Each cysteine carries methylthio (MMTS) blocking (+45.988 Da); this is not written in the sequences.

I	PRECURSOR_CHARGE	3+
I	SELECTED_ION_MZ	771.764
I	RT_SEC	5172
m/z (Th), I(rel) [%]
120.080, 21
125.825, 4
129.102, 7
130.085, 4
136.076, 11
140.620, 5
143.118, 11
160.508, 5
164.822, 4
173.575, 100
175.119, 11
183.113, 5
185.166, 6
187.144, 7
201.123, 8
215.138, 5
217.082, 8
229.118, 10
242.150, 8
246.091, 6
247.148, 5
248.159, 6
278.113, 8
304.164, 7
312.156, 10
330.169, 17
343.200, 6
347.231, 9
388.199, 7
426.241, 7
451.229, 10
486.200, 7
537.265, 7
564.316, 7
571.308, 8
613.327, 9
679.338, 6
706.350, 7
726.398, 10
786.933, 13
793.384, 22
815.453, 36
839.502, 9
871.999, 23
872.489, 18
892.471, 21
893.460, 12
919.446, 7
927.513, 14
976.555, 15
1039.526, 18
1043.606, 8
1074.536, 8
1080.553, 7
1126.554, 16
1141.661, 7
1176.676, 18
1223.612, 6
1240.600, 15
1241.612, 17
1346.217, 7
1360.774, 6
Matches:
1) LDTLQLGPDALTVHLIHEVTK, very strong
Mods: none; Calculated monoisotopic mass: 2312.2740 Da; Intensity explained: 32%; Backbone bonds with an ion: 12 of 20; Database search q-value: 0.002; Protein: Neutral alpha-glucosidase AB (Ganab, Q8BHN3); Residues: 64-84
Peak labels: y1-H2O 129.102, y1-NH3 130.085, a2 201.123, b2 229.118, y2 248.159, b3-H2O 312.156, b3 330.169, TLQ internal 343.200, y3 347.231, b5 571.308, y5 613.327, y14(2+) 786.933, y15(2+) 815.453, y7 839.502, y16(2+) 871.999, y17-NH3(2+) 927.513, y8 976.555, y10 1176.676, y12 1360.774

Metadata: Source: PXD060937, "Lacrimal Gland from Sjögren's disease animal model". The sample was obtained from Mus musculus. Recorded for this sample: material: lacrimal gland; strain: BALB/c; health: healthy control; time: 38 weeks of age; extract: urea lysate, S-Trap tryptic digest. Proteins were digested with trypsin. Acquisition: HCD on Orbitrap Fusion ETD.